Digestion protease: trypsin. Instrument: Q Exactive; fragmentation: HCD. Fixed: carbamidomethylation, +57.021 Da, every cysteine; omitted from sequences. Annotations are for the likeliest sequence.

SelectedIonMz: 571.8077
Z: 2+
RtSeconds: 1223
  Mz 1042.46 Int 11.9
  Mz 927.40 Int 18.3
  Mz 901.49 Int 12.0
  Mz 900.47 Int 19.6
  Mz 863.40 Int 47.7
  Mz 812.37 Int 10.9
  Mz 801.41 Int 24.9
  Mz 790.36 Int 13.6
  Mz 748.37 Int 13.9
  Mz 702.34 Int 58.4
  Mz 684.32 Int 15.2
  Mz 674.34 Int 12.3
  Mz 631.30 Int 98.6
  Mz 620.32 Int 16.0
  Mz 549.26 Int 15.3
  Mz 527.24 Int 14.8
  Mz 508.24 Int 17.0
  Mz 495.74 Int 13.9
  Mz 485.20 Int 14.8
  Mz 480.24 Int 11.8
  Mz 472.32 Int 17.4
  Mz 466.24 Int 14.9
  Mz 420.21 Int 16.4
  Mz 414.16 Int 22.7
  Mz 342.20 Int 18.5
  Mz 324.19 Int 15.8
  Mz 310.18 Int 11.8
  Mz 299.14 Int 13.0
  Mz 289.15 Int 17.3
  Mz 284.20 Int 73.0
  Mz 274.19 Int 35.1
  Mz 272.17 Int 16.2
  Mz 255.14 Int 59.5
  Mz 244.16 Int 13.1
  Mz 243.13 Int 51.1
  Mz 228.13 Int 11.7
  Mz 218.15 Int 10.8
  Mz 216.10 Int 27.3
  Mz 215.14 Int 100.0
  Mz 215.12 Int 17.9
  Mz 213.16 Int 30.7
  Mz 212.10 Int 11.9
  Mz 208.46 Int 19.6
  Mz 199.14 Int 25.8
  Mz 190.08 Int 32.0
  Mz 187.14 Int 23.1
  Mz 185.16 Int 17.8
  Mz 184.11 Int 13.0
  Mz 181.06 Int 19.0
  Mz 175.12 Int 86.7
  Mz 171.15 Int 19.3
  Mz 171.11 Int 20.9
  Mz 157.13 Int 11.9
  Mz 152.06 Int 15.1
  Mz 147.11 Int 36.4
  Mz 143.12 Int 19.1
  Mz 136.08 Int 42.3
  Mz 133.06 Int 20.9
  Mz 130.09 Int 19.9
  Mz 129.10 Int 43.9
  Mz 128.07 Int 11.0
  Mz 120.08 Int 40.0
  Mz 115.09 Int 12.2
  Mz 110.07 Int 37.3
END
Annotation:
y1-H2O	129.10
y1-NH3	130.09
y1	147.11
a2	215.14
y2	218.15
b2	243.13
internal PNS	299.14
b3-H2O	324.19
b3	342.20
internal PNSD	414.16
y4	420.21
internal PNSDA	485.20
y6	631.30
y7	702.34
y8	801.41
y9	900.47
Peptide call: EIVVAPNSDAK (confidence 99%)
Calculated monoisotopic mass: 1141.5979 Da | Mass error: +2.6 ppm | Explained intensity: 34% | Backbone bonds with an ion: 7 of 10 | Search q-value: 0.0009 | Precursor neutral mass: 1141.601 Da